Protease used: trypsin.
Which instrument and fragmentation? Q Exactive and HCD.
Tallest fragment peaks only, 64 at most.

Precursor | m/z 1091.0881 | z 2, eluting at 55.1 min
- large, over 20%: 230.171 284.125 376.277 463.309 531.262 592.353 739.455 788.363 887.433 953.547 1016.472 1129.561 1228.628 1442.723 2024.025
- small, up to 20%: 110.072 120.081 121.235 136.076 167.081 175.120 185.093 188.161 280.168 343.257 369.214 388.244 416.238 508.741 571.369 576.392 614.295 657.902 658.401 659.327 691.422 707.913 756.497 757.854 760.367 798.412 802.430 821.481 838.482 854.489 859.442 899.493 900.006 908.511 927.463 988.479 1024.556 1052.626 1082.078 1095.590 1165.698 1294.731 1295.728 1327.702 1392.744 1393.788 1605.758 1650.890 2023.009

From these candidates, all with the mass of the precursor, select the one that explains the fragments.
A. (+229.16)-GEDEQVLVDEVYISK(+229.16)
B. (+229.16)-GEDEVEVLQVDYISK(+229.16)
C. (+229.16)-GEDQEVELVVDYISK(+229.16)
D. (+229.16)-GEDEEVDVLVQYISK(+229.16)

The answer is C. b and y ions that find a matching peak: 13 for A, 13 for B, 22 for C and 9 for D.

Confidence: very strong, 99%
What each peak is:
376.277  y(1)
463.309  y(2)
576.392  y(3)
739.455  y(4)
854.489  y(5)
953.547  y(6)
1052.626  y(7)
1165.698  y(8)
1294.731  y(9)
1393.788  y(10)
1650.890  y(12)
416.238  b(2)
531.262  b(3)
659.327  b(4)
788.363  b(5)
887.433  b(6)
1016.472  b(7)
1129.561  b(8)
1228.628  b(9)
1327.702  b(10)
1442.723  b(11)
1605.758  b(12)
388.244  a(2)
760.367  a(5)
859.442  a(6)
988.479  a(7)
1082.078  parent-H2O^2
136.076  imm. Y
230.171  cleaved tag
1295.728  y(9) 13C